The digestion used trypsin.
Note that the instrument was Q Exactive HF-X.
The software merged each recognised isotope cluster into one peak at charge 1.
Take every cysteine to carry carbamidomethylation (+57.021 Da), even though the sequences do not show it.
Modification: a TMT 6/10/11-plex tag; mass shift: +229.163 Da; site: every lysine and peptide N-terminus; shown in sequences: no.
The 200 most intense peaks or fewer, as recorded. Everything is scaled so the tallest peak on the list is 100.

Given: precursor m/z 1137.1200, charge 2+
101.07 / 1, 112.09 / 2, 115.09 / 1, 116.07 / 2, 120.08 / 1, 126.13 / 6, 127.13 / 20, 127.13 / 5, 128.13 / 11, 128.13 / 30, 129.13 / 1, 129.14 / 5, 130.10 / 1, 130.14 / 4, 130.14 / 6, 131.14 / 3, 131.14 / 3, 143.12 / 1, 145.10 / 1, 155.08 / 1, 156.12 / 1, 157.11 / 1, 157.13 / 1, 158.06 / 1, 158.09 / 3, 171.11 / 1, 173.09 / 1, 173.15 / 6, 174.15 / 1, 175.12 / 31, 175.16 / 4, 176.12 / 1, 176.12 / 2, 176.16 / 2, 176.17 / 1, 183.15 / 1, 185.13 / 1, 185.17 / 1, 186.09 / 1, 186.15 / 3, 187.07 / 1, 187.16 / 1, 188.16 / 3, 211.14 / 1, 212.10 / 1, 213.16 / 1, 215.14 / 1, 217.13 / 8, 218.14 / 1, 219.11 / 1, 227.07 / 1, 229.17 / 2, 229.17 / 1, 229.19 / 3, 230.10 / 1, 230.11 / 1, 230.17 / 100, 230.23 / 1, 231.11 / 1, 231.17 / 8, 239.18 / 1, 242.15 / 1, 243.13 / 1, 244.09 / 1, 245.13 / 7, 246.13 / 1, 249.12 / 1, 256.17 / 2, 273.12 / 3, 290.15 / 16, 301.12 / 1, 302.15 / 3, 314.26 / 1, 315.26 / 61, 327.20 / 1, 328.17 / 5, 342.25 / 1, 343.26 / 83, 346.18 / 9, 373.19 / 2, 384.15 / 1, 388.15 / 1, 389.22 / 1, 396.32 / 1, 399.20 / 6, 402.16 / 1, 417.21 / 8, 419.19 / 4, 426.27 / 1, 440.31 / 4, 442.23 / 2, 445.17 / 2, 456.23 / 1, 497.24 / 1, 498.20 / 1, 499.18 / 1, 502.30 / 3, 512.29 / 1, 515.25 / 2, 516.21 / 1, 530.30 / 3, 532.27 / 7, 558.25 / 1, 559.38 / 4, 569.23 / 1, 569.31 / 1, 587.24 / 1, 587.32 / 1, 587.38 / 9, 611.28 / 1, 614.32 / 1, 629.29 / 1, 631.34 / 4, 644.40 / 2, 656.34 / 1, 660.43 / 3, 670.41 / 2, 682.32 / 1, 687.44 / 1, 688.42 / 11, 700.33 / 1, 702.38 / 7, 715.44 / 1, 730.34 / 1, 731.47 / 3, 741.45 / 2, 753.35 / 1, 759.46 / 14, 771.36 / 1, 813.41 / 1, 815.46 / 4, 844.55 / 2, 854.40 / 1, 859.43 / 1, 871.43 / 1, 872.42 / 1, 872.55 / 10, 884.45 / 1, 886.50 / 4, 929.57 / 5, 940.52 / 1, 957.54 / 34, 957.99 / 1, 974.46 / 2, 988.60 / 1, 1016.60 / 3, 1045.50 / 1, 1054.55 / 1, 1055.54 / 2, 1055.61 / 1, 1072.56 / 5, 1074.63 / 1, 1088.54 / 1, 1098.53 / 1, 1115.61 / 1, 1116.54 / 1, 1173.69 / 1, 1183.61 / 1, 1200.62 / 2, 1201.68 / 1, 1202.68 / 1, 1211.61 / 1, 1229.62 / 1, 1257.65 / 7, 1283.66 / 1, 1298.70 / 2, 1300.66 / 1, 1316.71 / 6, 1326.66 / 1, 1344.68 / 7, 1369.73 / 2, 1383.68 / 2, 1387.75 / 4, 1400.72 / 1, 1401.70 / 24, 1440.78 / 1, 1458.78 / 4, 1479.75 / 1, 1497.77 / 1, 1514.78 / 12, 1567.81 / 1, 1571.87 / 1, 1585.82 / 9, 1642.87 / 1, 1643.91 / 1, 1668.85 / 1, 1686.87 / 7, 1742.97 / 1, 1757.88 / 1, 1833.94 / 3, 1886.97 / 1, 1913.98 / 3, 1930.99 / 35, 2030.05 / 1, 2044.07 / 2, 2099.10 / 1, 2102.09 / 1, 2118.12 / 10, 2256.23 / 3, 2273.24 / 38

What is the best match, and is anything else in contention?
LPFTALGSGQDAALAVLEDR
Confidence in the match: 0.99
Also possible: nothing close

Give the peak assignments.
175.12 y1+ | 290.15 y2+ | 419.19 y3+ | 532.27 y4+ | 631.34 y5+ | 702.38 y6+ | 815.46 y7+ | 886.50 y8+ | 957.54 y9+ | 1072.56 y10+ | 1200.62 y11+ | 1257.65 y12+ | 1344.68 y13+ | 1401.70 y14+ | 1514.78 y15+ | 1585.82 y16+ | 1686.87 y17+ | 1833.94 y18+ | 1930.99 y19+ | 343.26 b1+ | 440.31 b2+ | 587.38 b3+ | 688.42 b4+ | 759.46 b5+ | 872.55 b6+ | 929.57 b7+ | 1016.60 b8+ | 1201.68 b10+ | 1316.71 b11+ | 1387.75 b12+ | 1458.78 b13+ | 1571.87 b14+ | 157.11 y1-H2O+ | 158.09 y1-NH3+ | 273.12 y2-NH3+ | 402.16 y3-NH3+ | 515.25 y4-NH3+ | 614.32 y5-NH3+ | 1054.55 y10-H2O+ | 1055.54 y10-NH3+ | 1183.61 y11-NH3+ | 1326.66 y13-H2O+ | 1383.68 y14-H2O+ | 1497.77 y15-NH3+ | 1567.81 y16-H2O+ | 1668.85 y17-H2O+ | 1913.98 y19-NH3+ | 670.41 b4-H2O+ | 741.45 b5-H2O+ | 1055.61 b9-H2O+ | 1298.70 b11-H2O+ | 1369.73 b12-H2O+ | 1440.78 b13-H2O+ | 315.26 a1+ | 559.38 a3+ | 660.43 a4+ | 731.47 a5+ | 844.55 a6+ | 988.60 a8+ | 1173.69 a10+ | 2273.24 precursor+ | 143.12 int(LG-CO) | 145.10 int(TA-CO) | 155.08 int(TA-H2O) | 157.13 int(AL-CO) | 171.11 int(LG) | 173.09 int(TA) | 185.13 int(AL) | 185.17 int(VL-CO) | 186.09 int(GQ) | 187.07 int(DA) | 213.16 int(VL) | 215.14 int(LE-CO) | 217.13 int(PF-CO) | 231.11 int(FT-H2O) | 242.15 int(ALG) | 243.13 int(LE) | 244.09 int(QD) | 245.13 int(PF) | 249.12 int(FT) | 256.17 int(AAL) | 301.12 int(GQD) | 327.20 int(AALA) | 328.17 int(PFT-H2O) | 346.18 int(PFT) | 388.15 int(SGQD) | 417.21 int(PFTA) | 530.30 int(PFTAL) | 587.32 int(PFTALG) | 101.07 imm Q | 112.09 imm R-NH3 | 120.08 imm F | 230.17 whole tag | 126.13 tag reporter | 127.13 tag reporter | 127.13 tag reporter | 128.13 tag reporter | 128.13 tag reporter | 129.13 tag reporter | 129.14 tag reporter | 130.14 tag reporter | 130.14 tag reporter | 131.14 tag reporter | 131.14 tag reporter | 176.12 y1+ isotope | 218.14 int(PF-CO) isotope | 231.17 whole tag isotope | 246.13 int(PF) isotope | 1202.68 b10+ isotope

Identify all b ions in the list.
b1, b2, b3, b4, b5, b6, b7, b8, b10, b11, b12, b13 and b14.

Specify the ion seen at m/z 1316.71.
Assignment for m/z 1316.71: b11+, i.e. the first 11 residues (LPFTALGSGQD), charge 1+.